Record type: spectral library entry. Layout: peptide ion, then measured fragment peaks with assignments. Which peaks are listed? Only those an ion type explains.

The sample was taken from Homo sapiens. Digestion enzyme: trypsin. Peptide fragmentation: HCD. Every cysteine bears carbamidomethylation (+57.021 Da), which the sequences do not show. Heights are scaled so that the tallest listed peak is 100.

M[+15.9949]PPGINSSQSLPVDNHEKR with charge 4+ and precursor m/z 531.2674
110.071=2 (imm. H); 169.134=17 (PV-CO internal); 175.120=8 (y1); 197.129=4 (PV internal); 202.083=2 (NS internal); 216.098=5 (SQ internal); 303.216=14 (y2); 312.157=6 (PVD internal)
332.175=8 (y8(3+)); 342.186=5 (y5(2+)); 391.186=4 (y6-NH3(2+)); 399.172=6 (b4); 399.697=4 (y6(2+)); 489.249=15 (y8-NH3(2+)); 497.759=100 (y8(2+)); 512.257=16 (b5)
554.304=7 (y9(2+)); 597.820=8 (y10(2+)); 626.303=12 (b6); 652.840=6 (y11-H2O(2+)); 653.339=19 (y11-NH3(2+)); 683.360=8 (y5); 695.317=13 (b7-H2O); 713.341=5 (b7)
798.388=24 (y6); 994.506=29 (y8); 997.437=6 (b10-H2O)
How sure: 0.99

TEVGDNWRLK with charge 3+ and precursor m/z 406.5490
102.054=33 (imm. E); 129.102=42 (y1-H2O); 130.086=35 (y1-NH3); 147.113=34 (y1); 157.097=9 (VG internal); 159.092=7 (imm. W); 203.103=100 (a2); 213.087=10 (b2-H2O)
231.097=42 (b2); 260.199=6 (y2); 358.715=8 (y5(2+)); 416.297=20 (y3); 444.738=35 (y7(2+)); 485.763=4 (y8-NH3(2+)); 494.274=17 (y8(2+)); 549.793=9 (y9-H2O(2+))
558.803=9 (y9(2+)); 602.378=19 (y4); 716.419=21 (y5); 831.448=20 (y6); 870.471=5 (y7-H2O); 888.467=83 (y7)
How sure: 0.99

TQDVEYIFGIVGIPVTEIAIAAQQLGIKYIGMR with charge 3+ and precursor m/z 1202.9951
175.119=6 (y1); 215.103=7 (DV internal); 230.114=20 (b2); 318.182=7 (IFG internal); 327.202=12 (GIVG internal); 344.145=15 (DVE internal); 345.141=42 (b3); 363.181=18 (y3)
412.293=7 (LGIK internal); 416.214=13 (a4); 444.208=18 (b4); 476.265=8 (y4); 507.208=16 (DVEY internal); 540.305=12 (PVTEI internal); 555.242=11 (b5-H2O); 573.251=17 (b5)
611.344=15 (PVTEIA internal); 639.330=16 (y5); 718.304=15 (b6-H2O); 736.316=28 (b6); 767.428=18 (y6); 781.454=12 (y14(2+)); 831.390=10 (b7-H2O); 832.378=9 (b7-NH3)
849.398=19 (b7); 880.518=8 (y7); 937.531=20 (y8); 996.458=7 (b8); 1050.616=13 (y9); 1053.490=11 (b9); 1086.616=69 (y20(2+)); 1087.118=100 (y20(2+) 13C)
1143.161=12 (y21(2+)); 1143.663=20 (y21(2+) 13C); 1166.572=7 (b10); 1171.670=58 (y22(2+)); 1178.675=10 (y10); 1221.213=50 (y23(2+)); 1221.705=84 (y23(2+) 13C); 1277.760=11 (y24(2+))
1306.266=36 (y25(2+)); 1306.754=78 (y11); 1377.765=22 (y12); 1379.789=50 (y26(2+)); 1436.342=12 (y27(2+)); 1448.809=36 (y13); 1561.906=14 (y14); 1632.932=18 (y15)
1746.022=7 (y16); 2172.233=24 (y20)
How sure: 0.99

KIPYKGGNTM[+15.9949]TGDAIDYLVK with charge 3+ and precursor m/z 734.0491
224.176=25 (b2-H2O); 228.169=14 (y2-H2O); 242.186=97 (b2); 246.181=99 (y2); 310.178=24 (y5-H2O(2+)); 359.266=51 (y3); 389.219=63 (PYK internal); 522.327=100 (y4)
617.305=21 (PYKGGN internal); 637.356=65 (y5); 725.842=15 (b14(2+)); 821.483=45 (y7); 947.981=49 (y18-CH4SO(2+)); 979.975=91 (y18(2+)); 993.521=69 (y9); 1094.570=78 (y10)
1241.587=17 (y11); 1342.630=15 (y12)
How sure: 0.99